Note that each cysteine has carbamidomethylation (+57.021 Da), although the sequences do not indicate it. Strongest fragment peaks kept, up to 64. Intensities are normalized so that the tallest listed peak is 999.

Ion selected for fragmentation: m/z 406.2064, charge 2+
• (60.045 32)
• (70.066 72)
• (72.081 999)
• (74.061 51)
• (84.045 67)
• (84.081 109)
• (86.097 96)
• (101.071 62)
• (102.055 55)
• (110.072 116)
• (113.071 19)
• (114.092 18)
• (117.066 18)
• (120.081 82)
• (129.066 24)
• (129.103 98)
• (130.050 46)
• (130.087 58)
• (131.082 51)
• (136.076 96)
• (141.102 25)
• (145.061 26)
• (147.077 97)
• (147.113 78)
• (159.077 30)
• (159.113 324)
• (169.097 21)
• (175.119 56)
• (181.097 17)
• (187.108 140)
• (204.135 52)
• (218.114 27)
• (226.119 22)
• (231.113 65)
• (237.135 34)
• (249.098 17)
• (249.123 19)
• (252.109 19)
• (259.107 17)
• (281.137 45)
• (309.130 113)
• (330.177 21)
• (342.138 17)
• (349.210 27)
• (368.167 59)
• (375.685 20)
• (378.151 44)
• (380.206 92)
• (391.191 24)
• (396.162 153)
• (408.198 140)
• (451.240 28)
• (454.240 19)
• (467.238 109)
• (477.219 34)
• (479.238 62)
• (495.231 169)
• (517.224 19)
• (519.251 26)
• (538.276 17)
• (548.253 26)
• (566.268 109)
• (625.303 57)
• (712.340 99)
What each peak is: [(147.077, "y1 +Q"), (218.114, "y2 +A"), (454.240, "y4 +HV"), (625.303, "y7 +GGG"), (712.340, "y8 +S"), (187.108, "b2 +VS"), (495.231, "b6"), (129.066, "y1-H2O"), (130.050, "y1-NH3"), (169.097, "b2-H2O"), (226.119, "b3-H2O"), (477.219, "b6-H2O"), (159.113, "a2"), (467.238, "a6"), (117.066, "internal SG-CO"), (145.061, "internal SG"), (237.135, "internal HV"), (252.109, "internal GGH"), (309.130, "internal GGGH"), (60.045, "S immonium"), (72.081, "V immonium"), (84.045, "Q-NH3 immonium"), (101.071, "Q immonium"), (110.072, "H immonium")]
Assignment: VSGGGHVAQ
Certainty: 0.99
Modified residues: none
Error: -0.2 ppm
Explained intensity: 56%
Backbone bonds with an ion: 6 of 8
Protein: Small ribosomal subunit protein uS9 (rps-16, Q22054)
Neutral mass: 810.398 Da
Specificity: one end was not made by the enzyme

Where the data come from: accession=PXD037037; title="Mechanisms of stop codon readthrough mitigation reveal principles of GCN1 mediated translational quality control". Organisms in this study: Caenorhabditis elegans and Homo sapiens. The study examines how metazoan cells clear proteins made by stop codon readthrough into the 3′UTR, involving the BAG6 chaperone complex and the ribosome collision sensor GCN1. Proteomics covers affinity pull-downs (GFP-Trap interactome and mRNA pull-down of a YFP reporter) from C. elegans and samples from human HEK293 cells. The digest was prepared with trypsin. Recorded with HCD fragmentation (instrument: Q Exactive HF).